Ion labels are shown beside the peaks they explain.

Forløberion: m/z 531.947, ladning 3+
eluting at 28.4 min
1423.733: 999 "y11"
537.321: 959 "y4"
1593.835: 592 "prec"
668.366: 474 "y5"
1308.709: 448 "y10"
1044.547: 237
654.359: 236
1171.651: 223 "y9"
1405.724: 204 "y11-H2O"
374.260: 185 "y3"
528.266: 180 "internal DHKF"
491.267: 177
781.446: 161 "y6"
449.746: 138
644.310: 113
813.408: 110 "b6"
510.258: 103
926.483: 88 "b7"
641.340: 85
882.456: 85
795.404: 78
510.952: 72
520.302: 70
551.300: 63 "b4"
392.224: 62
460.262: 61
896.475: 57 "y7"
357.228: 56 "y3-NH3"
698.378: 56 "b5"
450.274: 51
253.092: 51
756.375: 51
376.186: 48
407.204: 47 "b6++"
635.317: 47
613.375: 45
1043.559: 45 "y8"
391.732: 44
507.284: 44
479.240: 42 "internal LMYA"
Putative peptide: [+57.0215]-IDHKFDLMYAKR (toss-up, 45%); alternatively IDH[+57.0215]KFDLMYAKR (long shot, 30%); alternatively ID[+57.0215]HKFDLMYAKR (long shot, 10%); alternatively IDHK[+57.0215]FDLMYAKR (long shot, 5%)
Same sequence; the site is what is uncertain.
Observed mass: 1592.819 Da

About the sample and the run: Sample: Arabidopsis thaliana. Recorded for this sample: material: seedlings; time: 10 days; extract: anti-GFP immunoprecipitation. Proteins were digested with trypsin. Note that the data were acquired on timsTOF Pro with CID fragmentation.